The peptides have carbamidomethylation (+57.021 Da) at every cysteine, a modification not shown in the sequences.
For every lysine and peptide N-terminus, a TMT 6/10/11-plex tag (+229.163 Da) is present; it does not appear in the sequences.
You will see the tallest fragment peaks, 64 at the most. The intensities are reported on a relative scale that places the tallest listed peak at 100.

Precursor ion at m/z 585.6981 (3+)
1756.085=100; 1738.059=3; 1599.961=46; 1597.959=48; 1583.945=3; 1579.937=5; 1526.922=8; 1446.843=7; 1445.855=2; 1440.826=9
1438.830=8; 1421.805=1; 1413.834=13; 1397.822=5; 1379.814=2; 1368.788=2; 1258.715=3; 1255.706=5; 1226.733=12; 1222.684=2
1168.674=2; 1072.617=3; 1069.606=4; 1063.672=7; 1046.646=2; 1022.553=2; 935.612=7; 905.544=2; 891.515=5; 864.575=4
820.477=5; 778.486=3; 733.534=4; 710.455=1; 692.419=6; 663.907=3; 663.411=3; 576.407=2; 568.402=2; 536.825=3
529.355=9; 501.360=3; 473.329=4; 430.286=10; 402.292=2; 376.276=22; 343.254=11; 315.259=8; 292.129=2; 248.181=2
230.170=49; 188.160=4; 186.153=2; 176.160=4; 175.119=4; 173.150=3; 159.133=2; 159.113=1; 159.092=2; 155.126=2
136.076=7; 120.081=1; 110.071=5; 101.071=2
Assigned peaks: 376.276 y1 +K, 733.534 y2 +K, 864.575 y3 +M, 935.612 y4 +A, 1063.672 y5 +Q, 1226.733 y6 +Y, 663.411 y7++ +V, 343.254 b1 +L, 430.286 b2 +S, 529.355 b3 +V, 692.419 b4 +Y, 820.477 b5 +Q, 891.515 b6 +A, 1022.553 b7 +M, 1379.814 b8 +K, 1046.646 y5-NH3, 315.259 a1, 402.292 a2, 501.360 a3, 101.071 immonium Q, 136.076 immonium Y, 230.170 cleaved tag, 663.907 y7++ iso1
Hits:
  LSVYQAMKK 99%
Formula: C72[13C]12H142N15[15N]3O19S; Calculated monoisotopic mass: 1754.0733 Da; Mass error: -0.5 ppm; Intensity explained: 36%; Bonds covered: 8 of 8; Observed mass: 1754.072 Da

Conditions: The biological source of the sample is Homo sapiens. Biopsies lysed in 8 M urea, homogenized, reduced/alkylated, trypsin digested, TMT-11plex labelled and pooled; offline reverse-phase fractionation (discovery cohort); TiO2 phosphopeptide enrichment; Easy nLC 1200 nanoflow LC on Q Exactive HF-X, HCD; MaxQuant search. Experimental condition: material: esophageal biopsy; multiplexed: Barrett's esophagus, paired adjacent normal and non-Barrett's control biopsies. Digestion was done with trypsin. Instrument used: Q Exactive HF-X. Note that fragments of known charge are reported as if singly charged.